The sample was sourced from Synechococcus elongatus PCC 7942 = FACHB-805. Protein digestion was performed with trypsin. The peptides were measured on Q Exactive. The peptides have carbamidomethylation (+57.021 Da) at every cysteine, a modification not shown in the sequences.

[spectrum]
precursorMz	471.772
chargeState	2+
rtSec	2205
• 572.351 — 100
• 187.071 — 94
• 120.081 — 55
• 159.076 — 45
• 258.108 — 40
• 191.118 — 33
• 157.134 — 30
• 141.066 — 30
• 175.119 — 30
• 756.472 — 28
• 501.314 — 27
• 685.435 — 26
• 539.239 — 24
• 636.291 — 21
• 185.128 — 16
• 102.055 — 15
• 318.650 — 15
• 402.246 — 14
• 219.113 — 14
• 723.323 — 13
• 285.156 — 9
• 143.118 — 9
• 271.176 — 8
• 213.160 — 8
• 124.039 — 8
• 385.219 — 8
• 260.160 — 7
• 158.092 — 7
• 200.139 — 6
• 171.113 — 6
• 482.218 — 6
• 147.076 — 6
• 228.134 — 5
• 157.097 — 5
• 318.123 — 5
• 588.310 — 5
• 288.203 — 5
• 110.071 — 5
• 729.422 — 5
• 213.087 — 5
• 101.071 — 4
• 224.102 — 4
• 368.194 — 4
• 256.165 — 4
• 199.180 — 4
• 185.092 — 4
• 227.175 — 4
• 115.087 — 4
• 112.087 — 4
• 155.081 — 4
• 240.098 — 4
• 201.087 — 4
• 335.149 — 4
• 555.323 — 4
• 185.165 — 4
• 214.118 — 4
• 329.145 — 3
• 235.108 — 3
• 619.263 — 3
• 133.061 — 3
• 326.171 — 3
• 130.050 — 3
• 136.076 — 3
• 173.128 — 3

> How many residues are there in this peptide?
9 residues in total.

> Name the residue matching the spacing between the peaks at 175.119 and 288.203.
The gap is 113.084, which matches leucine or isoleucine (L/I), residue mass 113.084.

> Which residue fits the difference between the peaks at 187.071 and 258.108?
Observed 71.037, residue mass 71.037, matched to alanine (A).

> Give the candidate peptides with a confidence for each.
#1 GEAIAVNLR, probability 99%

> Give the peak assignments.
y1 = 175.12 | y2 = 288.20 | y3 = 402.25 | y4 = 501.31 | y5 = 572.35 | y6 = 685.44 | y7 = 756.47 | b2 = 187.07 | b3 = 258.11 | y1-NH3 = 158.09 | y2-NH3 = 271.18 | y3-NH3 = 385.22 | y5-NH3 = 555.32 | b3-H2O = 240.10 | a2 = 159.08 | internal AV-CO = 143.12 | internal AI-CO = 157.13 | internal AV = 171.11 | internal AI = 185.13 | internal NL-CO = 200.14 | internal EA = 201.09 | internal VN = 214.12 | internal NL = 228.13 | internal AIA = 256.17 | internal AVN = 285.16 | Imm-E = 102.06 | Imm-R-NH3 = 112.09